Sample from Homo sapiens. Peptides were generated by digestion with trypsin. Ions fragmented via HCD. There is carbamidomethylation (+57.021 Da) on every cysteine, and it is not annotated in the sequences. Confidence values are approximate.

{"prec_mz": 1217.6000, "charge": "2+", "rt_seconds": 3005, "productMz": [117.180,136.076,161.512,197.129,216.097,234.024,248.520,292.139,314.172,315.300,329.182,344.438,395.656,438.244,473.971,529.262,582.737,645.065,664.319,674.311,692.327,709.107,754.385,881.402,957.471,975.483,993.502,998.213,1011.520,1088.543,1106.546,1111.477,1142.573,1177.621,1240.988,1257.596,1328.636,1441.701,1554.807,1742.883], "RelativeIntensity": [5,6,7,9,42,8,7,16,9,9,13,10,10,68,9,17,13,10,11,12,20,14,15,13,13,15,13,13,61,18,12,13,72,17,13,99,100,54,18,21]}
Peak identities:
mz,ion
136.076,imm(Y)
216.097,b2
292.139,PGH internal
314.172,LEA internal
329.182,b3
438.244,y4
529.262,b5
674.311,b6-H2O
692.327,b6
754.385,y7
975.483,b9-H2O
993.502,b9
1011.520,y10
1088.543,b10-H2O
1142.573,y11
1177.621,b11
1257.596,y12
1328.636,y13
1441.701,y14
1554.807,y15
1742.883,y17
What it could be: {"SQLEAYSTLLAN[Deamidated]MGSLSQTPGHK": "high, 99%"}
Mods: deamidation on N12; Mass error: +0.4 ppm; Backbone bonds with an ion: 12 of 22; Protein: Ataxin-1 (ATXN1, P54253); Taxon: Homo sapiens; Precursor neutral mass: 2433.185 Da; Order not shown by the fragments: S1-Q2, E4-A5, S7-T8, G14-L16, S17-T19, P20-K23